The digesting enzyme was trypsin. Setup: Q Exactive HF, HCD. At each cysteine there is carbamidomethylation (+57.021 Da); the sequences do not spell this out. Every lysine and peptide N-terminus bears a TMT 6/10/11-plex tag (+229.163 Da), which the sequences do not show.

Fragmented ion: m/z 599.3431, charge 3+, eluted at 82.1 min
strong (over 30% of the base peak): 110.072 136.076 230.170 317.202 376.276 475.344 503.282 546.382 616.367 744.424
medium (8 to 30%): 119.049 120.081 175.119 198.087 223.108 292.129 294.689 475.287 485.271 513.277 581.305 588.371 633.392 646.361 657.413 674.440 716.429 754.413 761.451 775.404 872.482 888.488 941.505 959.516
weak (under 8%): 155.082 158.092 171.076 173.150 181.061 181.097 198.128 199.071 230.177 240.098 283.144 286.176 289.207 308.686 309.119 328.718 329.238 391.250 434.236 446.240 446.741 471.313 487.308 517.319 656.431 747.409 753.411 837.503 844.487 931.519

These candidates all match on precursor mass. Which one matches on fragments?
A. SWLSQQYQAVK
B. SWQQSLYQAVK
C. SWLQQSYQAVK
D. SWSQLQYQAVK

Select C (SWLQQSYQAVK). For the b and y ions, the match counts are 9 for A, 8 for B, 11 for C and 8 for D.

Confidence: 99%
Fragment assignments: Imm-Y (136.076); y1 (376.276); b2 (503.282); b3 (616.367); tag ion (230.170); y3 (546.382); y2 (475.344); b4 (744.424); b1 (317.202); y4 (674.440); y4-NH3 (657.413); a2 (475.287); b6-H2O (941.505); b5 (872.482); a3 (588.371); a4 (716.429); b6 (959.516); b2-H2O (485.271); YQ internal (292.129); y5 (837.503); a5 (844.487); y4-H2O (656.431); a1 (289.207); a6 (931.519)
Probably mixed in: VTSEELHYFVQNHFTSAR [z=4] - y1 (175.119); y4 (434.236); b3 (517.319); y5 (581.305); b4 (646.361); b5 (775.404); b6 (888.488)